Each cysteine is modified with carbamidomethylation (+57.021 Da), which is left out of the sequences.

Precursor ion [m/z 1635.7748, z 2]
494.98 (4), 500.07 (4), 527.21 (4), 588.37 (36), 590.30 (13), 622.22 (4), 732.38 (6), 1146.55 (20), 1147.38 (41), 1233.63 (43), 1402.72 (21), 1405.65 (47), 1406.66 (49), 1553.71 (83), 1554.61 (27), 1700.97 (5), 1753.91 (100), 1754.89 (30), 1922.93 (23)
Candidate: QDQYAPMSVAEQAVSLFTASSGALDDVEVNK (confidence 0.60)
Measured neutral mass: 3269.535 Da
Annotation: 1406.66 y14 isotope | 1405.65 y14 | 1233.63 y12 | 588.37 y5 | 1922.93 y19 | 1402.72 b13-NH3 | 1146.55 y11 | 1700.97 b16-H2O

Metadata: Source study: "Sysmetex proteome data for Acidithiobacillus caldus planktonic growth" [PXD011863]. The sample under study is from Acidithiobacillus caldus. The sample: material: planktonic cells. Proteolysis: trypsin. MS/MS acquired on LTQ Orbitrap Elite. Fragments were measured at unit resolution, so match them within 0.5 m/z.